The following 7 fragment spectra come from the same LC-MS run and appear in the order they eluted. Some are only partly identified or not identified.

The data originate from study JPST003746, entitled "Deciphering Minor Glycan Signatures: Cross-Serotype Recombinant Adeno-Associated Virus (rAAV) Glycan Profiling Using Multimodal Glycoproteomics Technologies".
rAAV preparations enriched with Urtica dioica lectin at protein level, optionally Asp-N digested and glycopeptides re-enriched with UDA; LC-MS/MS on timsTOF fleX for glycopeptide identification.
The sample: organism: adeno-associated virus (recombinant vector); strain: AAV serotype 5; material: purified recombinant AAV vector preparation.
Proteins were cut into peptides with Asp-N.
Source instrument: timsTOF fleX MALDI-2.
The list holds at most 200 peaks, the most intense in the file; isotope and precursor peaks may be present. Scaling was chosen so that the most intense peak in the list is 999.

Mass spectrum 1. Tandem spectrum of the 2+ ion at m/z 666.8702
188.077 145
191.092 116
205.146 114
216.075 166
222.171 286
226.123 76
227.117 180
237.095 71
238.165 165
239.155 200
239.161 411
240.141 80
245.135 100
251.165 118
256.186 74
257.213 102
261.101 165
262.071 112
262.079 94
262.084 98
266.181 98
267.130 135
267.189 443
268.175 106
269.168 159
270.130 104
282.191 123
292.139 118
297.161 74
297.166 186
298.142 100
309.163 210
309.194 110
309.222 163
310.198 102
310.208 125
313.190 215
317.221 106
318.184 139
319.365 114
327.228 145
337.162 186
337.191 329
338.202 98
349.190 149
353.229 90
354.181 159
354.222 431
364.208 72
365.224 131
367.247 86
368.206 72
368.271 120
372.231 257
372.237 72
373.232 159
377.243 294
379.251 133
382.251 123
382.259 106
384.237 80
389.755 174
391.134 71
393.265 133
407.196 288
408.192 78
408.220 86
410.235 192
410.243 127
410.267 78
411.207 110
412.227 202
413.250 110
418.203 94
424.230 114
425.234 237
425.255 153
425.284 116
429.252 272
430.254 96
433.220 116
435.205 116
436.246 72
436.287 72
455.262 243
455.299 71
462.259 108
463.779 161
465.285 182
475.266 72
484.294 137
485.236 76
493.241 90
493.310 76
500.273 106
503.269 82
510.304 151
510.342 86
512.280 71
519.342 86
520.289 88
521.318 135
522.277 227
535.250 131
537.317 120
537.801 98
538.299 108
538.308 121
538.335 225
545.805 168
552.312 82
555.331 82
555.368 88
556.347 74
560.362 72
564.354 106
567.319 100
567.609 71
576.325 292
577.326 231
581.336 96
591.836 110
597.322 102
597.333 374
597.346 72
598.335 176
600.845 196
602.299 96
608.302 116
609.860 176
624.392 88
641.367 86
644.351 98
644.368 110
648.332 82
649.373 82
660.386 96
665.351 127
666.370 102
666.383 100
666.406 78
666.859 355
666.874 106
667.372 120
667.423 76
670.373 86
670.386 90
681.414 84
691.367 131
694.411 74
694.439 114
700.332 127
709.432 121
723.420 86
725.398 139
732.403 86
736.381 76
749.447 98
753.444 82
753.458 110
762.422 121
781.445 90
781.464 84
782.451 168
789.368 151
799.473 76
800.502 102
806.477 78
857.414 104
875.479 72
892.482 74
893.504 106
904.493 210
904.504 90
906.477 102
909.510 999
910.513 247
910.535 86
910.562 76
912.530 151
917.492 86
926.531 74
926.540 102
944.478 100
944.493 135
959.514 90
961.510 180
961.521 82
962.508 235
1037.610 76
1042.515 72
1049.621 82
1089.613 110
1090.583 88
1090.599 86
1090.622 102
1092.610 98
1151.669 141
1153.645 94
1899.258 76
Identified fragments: y8 at 904.493 | y9 +G at 961.510 | y10 +K at 1089.613 | b3 +DKK at 372.231 | b4 +G at 429.252 | b6 +PA at 597.333 | b8 +AI at 781.464 | b9 +Q at 909.510 | b9++ at 455.262 | b10 +K at 1037.610 | b11 +N at 1151.669 | b11++ at 576.325 | y3-NH3 at 407.196 | y4-NH3 at 535.250 | y5-NH3 at 648.332 | y9-NH3 at 944.493 | y11-NH3++ at 600.845 | b2-H2O at 226.123 | b3-H2O at 354.222 | b4-NH3 at 412.227 | b9-NH3 at 892.482 | b10-H2O++ at 510.304 | b11-H2O++ at 567.319 | parent++ at 666.874 | int AIQ at 313.190 | b4 iso1 at 430.254 | b6 iso1 at 598.335 | parent++ iso1 at 667.372 | b9 iso1 at 910.513 | y10 iso1 at 1090.622
Rank 1: DKKGPAAIQKNY (99%)
Calculated monoisotopic mass: 1331.7197 Da; Intensity explained: 23%; Cleavages seen: 8 of 11

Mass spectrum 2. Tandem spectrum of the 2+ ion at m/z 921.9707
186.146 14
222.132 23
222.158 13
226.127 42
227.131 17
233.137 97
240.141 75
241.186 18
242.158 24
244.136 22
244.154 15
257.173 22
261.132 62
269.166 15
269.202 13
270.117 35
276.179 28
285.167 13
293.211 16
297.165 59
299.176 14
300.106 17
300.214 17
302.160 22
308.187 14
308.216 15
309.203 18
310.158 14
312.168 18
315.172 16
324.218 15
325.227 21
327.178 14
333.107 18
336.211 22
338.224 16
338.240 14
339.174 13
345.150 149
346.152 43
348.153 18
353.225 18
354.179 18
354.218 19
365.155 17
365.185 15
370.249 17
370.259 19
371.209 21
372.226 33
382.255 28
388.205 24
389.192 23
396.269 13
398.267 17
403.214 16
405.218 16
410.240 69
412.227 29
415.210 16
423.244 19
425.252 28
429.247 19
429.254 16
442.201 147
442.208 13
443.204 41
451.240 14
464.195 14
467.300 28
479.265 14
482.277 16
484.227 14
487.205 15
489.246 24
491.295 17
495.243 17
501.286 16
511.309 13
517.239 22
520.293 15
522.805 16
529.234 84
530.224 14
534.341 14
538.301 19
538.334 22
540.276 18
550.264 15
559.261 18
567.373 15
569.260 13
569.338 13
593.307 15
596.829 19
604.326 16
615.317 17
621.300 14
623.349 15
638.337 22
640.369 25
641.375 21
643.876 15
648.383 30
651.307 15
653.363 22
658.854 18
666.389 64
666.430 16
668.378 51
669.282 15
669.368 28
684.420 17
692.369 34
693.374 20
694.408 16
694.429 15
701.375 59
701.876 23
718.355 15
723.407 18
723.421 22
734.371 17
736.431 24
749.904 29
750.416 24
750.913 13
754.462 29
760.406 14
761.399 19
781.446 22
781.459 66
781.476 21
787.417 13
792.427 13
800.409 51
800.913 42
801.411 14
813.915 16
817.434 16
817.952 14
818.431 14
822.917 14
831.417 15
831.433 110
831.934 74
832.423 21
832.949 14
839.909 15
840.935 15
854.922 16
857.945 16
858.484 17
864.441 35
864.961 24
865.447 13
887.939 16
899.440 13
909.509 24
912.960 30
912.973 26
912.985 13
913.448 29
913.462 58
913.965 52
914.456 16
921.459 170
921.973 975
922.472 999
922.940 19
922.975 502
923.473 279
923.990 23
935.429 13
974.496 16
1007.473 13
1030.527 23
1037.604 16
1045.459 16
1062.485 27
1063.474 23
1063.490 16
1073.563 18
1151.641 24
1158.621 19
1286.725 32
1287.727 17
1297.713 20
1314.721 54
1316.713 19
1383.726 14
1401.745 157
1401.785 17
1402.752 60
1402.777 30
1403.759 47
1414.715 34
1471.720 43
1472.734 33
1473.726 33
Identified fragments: y2 +YY at 345.150 | y3 +P at 442.201 | y4 +S at 529.234 | y8 at 1062.485 | y12 at 1414.715 | y13 +G at 1471.720 | y14++ +K at 800.409 | b3 +DKK at 372.226 | b4 +G at 429.247 | b7 +PAA at 668.378 | b8 +I at 781.459 | b9 +Q at 909.509 | b10 +K at 1037.604 | b11 +N at 1151.641 | b12 +Y at 1314.721 | b13 +S at 1401.745 | b13++ at 701.375 | b14++ +P at 749.904 | b15++ +Y at 831.433 | y8-NH3 at 1045.459 | b3-H2O at 354.218 | b4-NH3 at 412.227 | b12-NH3 at 1297.713 | b13-H2O at 1383.726 | b13-H2O++ at 692.369 | b15-NH3++ at 822.917 | a12 at 1286.725 | parent-H2O++ at 912.973 | parent-NH3++ at 913.462 | parent++ at 921.973 | int YSP at 348.153 | int IQK at 370.249 | y2 iso1 at 346.152 | y3 iso1 at 443.204 | b13++ iso1 at 701.876 | y14++ iso1 at 800.913 | y14++ iso2 at 801.411 | b15++ iso1 at 831.934 | parent-NH3++ iso1 at 913.965 | parent++ iso1 at 922.472 | parent++ iso2 at 922.975 | parent++ iso3 at 923.473 | y8 iso1 at 1063.490 | a12 iso1 at 1287.727 | b13 iso1 at 1402.752 | b13 iso2 at 1403.759 | y13 iso1 at 1472.734 | y13 iso2 at 1473.726
Rank 1: DKKGPAAIQKNYSPYY (99%)
Calculated monoisotopic mass: 1841.9312 Da; Intensity explained: 59%; Cleavages seen: 12 of 15

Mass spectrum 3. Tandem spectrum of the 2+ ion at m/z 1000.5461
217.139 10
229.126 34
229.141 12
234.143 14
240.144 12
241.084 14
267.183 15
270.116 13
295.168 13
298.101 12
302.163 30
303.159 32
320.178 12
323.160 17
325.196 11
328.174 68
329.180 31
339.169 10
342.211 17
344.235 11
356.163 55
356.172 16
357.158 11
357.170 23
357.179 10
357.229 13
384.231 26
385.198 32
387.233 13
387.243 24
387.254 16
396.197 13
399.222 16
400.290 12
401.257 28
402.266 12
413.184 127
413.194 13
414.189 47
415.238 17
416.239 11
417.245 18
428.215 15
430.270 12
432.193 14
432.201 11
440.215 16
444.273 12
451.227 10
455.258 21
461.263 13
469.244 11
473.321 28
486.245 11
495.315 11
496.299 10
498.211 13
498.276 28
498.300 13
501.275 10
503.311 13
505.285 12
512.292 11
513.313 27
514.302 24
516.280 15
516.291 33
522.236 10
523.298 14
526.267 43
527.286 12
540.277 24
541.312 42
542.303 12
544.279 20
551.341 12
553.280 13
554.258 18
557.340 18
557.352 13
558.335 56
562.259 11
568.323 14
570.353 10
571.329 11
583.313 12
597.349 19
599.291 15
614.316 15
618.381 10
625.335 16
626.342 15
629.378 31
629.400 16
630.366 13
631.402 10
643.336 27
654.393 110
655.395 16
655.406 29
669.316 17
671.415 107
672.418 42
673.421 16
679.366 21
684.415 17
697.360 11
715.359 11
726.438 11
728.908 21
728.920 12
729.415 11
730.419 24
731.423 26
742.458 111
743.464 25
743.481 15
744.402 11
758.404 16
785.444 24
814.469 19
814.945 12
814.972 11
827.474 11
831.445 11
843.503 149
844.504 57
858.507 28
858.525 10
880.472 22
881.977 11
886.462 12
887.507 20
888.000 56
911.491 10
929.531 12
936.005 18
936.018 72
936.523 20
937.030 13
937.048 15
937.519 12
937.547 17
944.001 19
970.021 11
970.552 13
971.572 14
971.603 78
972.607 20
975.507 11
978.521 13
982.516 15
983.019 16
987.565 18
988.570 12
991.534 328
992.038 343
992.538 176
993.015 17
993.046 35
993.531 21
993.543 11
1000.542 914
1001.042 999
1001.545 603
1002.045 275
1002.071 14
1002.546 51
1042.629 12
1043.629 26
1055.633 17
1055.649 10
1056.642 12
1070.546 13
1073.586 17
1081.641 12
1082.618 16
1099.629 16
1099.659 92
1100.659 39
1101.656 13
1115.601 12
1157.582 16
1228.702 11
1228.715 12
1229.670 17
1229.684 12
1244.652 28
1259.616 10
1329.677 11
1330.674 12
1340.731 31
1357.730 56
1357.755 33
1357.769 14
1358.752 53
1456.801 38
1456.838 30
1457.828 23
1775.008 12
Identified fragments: y4 at 473.321 | y6 +PT at 671.415 | y7 +A at 742.458 | y8 +T at 843.503 | y9 +K at 971.603 | y10 +A at 1042.629 | y11 +G at 1099.659 | y12 +E at 1228.702 | y13 +E at 1357.755 | y13++ at 679.366 | y14 +V at 1456.801 | y14++ at 728.908 | y15++ +L at 785.444 | y17++ +FG at 887.507 | y18++ +P at 936.018 | b5 at 544.279 | b6 +V at 643.336 | b11 at 1157.582 | b13 +TA at 1329.677 | y5-NH3 at 557.340 | y6-NH3 at 654.393 | y10-NH3++ at 513.313 | y11-H2O at 1081.641 | y11-NH3 at 1082.618 | y13-NH3 at 1340.731 | b3-H2O at 356.163 | b4-H2O at 413.184 | b5-H2O at 526.267 | b6-H2O at 625.335 | a5 at 516.280 | parent-H2O++ at 991.534 | parent++ at 1000.542 | int GLVE at 399.222 | int FGLV at 417.245 | int PFGLV at 514.302 | b3-H2O iso1 at 357.170 | b4-H2O iso1 at 414.189 | y6-NH3 iso1 at 655.395 | y6 iso1 at 672.418 | y6 iso2 at 673.421 | y14++ iso1 at 729.415 | y7 iso1 at 743.464 | y8 iso1 at 844.504 | y18++ iso1 at 936.523 | y18++ iso2 at 937.030 | y9 iso1 at 972.607 | parent-H2O++ iso1 at 992.038 | parent-H2O++ iso2 at 992.538 | parent-H2O++ iso3 at 993.046 | parent++ iso1 at 1001.042 | parent++ iso2 at 1001.545 | parent++ iso3 at 1002.045 | y11 iso1 at 1100.659 | y11 iso2 at 1101.656 | b13 iso1 at 1330.674 | y13 iso1 at 1358.752
Rank 1: EPFGLVEEGAKTAPTGKRI (99%)
Calculated monoisotopic mass: 1999.0738 Da; Intensity explained: 69%; Cleavages seen: 13 of 18

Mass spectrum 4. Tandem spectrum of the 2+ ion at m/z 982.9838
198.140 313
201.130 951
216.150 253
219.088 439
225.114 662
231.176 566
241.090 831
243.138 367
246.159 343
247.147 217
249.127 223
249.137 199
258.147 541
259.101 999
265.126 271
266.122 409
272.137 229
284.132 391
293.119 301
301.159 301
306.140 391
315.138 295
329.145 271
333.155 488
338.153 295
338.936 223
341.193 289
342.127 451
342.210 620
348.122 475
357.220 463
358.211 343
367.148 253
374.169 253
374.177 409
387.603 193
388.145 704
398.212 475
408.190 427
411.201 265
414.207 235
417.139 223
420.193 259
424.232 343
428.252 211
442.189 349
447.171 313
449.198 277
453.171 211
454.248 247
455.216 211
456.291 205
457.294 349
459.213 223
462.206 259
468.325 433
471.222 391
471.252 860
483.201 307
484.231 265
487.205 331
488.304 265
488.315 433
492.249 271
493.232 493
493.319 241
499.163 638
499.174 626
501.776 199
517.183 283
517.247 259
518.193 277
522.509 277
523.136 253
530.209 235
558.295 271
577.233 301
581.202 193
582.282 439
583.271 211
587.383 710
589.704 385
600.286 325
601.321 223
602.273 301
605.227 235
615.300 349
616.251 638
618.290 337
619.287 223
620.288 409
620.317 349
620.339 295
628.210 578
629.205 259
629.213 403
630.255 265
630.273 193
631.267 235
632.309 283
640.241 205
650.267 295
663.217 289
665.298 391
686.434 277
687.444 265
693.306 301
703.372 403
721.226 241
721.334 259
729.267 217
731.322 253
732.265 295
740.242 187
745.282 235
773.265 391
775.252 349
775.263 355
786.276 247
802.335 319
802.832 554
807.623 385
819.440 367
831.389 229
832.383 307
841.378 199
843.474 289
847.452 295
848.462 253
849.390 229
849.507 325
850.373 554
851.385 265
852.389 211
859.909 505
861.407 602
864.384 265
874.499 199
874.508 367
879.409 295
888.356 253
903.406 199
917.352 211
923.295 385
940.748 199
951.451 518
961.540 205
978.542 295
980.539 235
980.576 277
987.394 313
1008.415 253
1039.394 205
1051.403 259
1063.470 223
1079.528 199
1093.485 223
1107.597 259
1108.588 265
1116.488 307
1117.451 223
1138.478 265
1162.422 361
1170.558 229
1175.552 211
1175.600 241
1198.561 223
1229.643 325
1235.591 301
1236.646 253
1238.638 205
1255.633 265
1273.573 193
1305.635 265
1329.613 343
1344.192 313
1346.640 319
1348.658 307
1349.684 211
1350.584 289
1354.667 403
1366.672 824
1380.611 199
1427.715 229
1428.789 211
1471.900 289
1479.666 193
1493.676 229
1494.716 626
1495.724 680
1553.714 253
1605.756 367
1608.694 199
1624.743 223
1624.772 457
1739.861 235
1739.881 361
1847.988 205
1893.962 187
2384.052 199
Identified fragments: y4 at 488.315 | y5 +V at 587.383 | y6 +V at 686.434 | y7 +Y at 849.507 | y8 +E at 978.542 | y9 +E at 1107.597 | y10 +E at 1236.646 | y12 +EE at 1494.716 | b4 at 471.252 | b5 +E at 600.286 | y8-NH3 at 961.540 | y11-NH3 at 1348.658 | y13-H2O at 1605.756 | y14-H2O++ at 859.909 | b5-H2O at 582.282 | y12 iso1 at 1495.724
Rank 1: EVLEEEEEEYVVEKVL (80%); else none of these (20%)

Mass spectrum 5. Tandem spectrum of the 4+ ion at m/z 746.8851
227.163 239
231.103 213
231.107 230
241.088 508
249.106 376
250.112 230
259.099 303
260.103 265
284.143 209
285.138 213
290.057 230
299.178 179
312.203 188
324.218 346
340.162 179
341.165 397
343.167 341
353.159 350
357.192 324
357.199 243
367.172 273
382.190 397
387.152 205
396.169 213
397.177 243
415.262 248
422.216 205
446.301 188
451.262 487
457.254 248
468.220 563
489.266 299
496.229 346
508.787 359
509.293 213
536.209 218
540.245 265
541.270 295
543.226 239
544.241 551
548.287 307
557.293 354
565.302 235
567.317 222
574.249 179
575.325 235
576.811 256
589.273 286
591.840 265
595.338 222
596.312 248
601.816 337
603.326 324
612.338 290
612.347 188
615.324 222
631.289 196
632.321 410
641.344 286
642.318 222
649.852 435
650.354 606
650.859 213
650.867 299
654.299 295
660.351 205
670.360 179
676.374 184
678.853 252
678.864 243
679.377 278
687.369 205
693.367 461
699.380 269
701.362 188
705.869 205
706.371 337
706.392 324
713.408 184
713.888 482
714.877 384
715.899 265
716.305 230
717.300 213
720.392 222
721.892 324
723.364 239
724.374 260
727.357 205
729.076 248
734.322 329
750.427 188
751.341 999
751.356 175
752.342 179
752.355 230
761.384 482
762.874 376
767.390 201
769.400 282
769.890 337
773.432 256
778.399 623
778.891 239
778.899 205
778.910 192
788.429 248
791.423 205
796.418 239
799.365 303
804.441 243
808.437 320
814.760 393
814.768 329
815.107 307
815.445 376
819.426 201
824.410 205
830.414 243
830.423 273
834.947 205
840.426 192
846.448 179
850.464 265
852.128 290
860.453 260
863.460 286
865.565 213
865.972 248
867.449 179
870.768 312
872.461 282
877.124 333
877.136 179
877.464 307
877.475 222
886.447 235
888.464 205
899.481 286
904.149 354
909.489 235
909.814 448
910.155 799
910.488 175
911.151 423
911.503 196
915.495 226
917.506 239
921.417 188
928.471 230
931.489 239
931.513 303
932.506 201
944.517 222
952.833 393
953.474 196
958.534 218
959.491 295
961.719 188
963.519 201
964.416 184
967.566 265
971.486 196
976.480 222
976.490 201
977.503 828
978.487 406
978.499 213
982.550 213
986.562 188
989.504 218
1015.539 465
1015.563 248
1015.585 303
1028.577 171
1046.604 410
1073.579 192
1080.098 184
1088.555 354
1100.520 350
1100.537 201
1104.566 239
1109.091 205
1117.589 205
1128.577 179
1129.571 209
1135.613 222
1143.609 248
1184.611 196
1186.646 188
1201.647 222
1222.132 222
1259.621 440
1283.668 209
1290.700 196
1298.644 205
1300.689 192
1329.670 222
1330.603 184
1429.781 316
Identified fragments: y4 at 540.245 | y5 +N at 654.299 | y6 +P at 751.341 | y8 +PK at 976.490 | y10 +PK at 1201.647 | y11++ +P at 649.852 | y13++ +AG at 713.888 | y14++ +E at 778.399 | y15++ +L at 834.947 | y16++ +G at 863.460 | y25+++ at 909.489 | b11 at 1259.621 | b19+++ at 670.360 | b21++ +PK at 1117.589 | y6-NH3 at 734.322 | y10-NH3 at 1184.611 | y11-NH3++ at 641.344 | y14-H2O++ at 769.400 | y14-NH3++ at 769.890 | b4-H2O at 397.177 | b12-H2O at 1298.644 | b13-H2O++ at 706.371 | b21-NH3++ at 1109.091 | y11++ iso1 at 650.354 | y11++ iso2 at 650.859 | y6 iso1 at 752.342 | y14++ iso1 at 778.899
Rank 1: EEVGEGLREFLGLEAGPPKPKPNQQHQ (90%)
Calculated monoisotopic mass: 2983.5152 Da; Intensity explained: 16%; Cleavages seen: 11 of 26

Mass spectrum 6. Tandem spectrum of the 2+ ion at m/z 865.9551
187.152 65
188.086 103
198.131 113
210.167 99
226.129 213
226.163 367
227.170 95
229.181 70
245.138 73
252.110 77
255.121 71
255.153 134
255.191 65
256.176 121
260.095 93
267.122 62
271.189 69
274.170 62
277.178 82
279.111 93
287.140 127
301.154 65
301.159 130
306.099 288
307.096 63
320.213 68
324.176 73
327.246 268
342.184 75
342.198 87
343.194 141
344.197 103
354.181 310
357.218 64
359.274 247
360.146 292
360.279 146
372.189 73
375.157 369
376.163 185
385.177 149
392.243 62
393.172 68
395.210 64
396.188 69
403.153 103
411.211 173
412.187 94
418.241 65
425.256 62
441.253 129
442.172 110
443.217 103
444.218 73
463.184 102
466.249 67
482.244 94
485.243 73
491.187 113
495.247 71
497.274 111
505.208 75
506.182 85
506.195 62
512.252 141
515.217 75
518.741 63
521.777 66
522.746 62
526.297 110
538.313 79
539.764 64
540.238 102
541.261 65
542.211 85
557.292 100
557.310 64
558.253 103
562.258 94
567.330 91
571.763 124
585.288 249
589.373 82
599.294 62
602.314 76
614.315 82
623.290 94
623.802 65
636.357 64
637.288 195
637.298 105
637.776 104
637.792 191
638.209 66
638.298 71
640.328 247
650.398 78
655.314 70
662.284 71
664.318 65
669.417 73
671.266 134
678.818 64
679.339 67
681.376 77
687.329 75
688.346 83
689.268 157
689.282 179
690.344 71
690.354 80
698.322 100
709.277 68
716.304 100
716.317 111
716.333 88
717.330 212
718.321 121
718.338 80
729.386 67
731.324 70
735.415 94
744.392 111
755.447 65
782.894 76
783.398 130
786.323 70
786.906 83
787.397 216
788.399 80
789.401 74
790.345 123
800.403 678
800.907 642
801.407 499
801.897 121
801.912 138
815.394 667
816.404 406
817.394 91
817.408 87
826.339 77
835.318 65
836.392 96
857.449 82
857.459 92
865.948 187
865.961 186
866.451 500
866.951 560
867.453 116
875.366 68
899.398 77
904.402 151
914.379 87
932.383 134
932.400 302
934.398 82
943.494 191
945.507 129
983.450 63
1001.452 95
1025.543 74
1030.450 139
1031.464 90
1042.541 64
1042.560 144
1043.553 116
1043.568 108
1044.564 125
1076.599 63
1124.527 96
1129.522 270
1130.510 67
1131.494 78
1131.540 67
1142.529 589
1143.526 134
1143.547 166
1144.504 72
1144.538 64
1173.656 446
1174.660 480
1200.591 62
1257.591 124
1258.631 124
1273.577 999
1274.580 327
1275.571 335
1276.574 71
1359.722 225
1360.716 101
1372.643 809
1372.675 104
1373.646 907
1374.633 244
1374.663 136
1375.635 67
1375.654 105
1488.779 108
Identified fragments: y5 at 589.373 | y9 at 1076.599 | y10 +P at 1173.656 | y12 +GE at 1359.722 | y14++ +GA at 744.392 | b4 at 301.154 | b5 +A at 372.189 | b7 +GE at 558.253 | b8 +P at 655.314 | b9 +K at 783.398 | b10 +C[+45.9877] at 932.400 | b12 +PL at 1142.529 | b12++ at 571.763 | b13 +M at 1273.577 | b13++ at 637.288 | b14 +V at 1372.643 | b16++ +KV at 800.403 | y8-NH3++ at 466.249 | b5-H2O at 354.181 | b7-H2O at 540.238 | b8-H2O at 637.298 | b10-H2O at 914.379 | b12-H2O at 1124.527 | a10 at 904.402 | parent-NH3++ at 857.449 | parent++ at 865.948 | int PLM at 342.184 | int LMV at 344.197 | int PLMV at 441.253 | int PKC[+45.9877]PL at 585.288 | int PKC[+45.9877]PLM at 716.333 | b13++ iso1 at 637.792 | b13++ iso2 at 638.298 | b16++ iso1 at 800.907 | b16++ iso2 at 801.407 | b16++ iso3 at 801.912 | b12 iso1 at 1143.526 | b12 iso2 at 1144.538 | y10 iso1 at 1174.660 | b13 iso1 at 1274.580 | y12 iso1 at 1360.716 | b14 iso1 at 1373.646
Rank 1: GSVGAGEPKC[+45.9877]PLMVKVL (90%)

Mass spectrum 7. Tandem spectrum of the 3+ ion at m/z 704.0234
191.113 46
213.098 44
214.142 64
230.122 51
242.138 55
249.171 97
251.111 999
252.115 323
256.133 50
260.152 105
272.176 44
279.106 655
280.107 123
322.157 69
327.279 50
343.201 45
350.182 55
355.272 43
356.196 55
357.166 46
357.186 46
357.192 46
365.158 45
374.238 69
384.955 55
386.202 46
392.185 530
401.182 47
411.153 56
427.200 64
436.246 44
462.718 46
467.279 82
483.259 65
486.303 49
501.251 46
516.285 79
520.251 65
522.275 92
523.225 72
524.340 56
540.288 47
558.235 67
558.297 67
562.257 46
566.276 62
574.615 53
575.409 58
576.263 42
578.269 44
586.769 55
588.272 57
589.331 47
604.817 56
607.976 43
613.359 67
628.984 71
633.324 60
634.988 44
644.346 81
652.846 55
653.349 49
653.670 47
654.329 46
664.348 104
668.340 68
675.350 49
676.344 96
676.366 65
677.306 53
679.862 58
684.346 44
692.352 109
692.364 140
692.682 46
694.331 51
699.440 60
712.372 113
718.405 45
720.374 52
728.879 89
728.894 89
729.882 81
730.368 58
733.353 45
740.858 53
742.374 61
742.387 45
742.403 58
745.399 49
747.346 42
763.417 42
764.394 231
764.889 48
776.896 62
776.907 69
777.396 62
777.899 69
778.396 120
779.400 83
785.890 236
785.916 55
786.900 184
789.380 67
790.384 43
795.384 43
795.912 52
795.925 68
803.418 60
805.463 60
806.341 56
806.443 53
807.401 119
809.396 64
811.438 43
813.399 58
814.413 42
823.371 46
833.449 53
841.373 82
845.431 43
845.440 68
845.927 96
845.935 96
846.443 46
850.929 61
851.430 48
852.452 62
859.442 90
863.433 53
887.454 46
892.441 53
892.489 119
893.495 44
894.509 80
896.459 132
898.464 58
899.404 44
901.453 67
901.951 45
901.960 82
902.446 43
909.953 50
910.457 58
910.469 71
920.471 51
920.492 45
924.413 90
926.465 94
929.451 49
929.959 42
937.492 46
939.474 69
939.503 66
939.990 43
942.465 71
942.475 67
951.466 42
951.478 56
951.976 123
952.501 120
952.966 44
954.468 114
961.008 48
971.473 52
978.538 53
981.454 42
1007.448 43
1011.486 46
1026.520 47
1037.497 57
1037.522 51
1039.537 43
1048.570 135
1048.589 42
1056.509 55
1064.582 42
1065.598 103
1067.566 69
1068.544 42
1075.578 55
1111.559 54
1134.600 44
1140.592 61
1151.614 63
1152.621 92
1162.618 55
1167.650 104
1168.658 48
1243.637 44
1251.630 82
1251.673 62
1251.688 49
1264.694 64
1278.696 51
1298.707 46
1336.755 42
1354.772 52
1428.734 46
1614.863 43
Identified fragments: y13++ at 730.368 | b3 +DYL at 392.185 | b4 +M at 523.225 | b6 +KI at 764.394 | b8 +LT at 978.538 | b12++ at 742.374 | b13++ +S at 785.890 | b14++ +F at 859.442 | b15++ +T at 909.953 | y14-NH3++ at 785.916 | b13-H2O++ at 776.896 | b14-NH3++ at 850.929 | b15-NH3++ at 901.453 | b16-H2O++ at 951.478 | b16-NH3++ at 951.976 | b13-H2O++ iso1 at 777.396 | b13-H2O++ iso2 at 777.899 | b13-H2O++ iso3 at 778.396 | b14-NH3++ iso1 at 851.430 | b15-NH3++ iso1 at 901.951 | b15-NH3++ iso1 at 901.960 | b15-NH3++ iso2 at 902.446 | b15++ iso1 at 910.457
Rank 1: DYLMKILTERGYSFTTTA (90%)
Calculated monoisotopic mass: 2109.0452 Da; Intensity explained: 15%; Cleavages seen: 9 of 17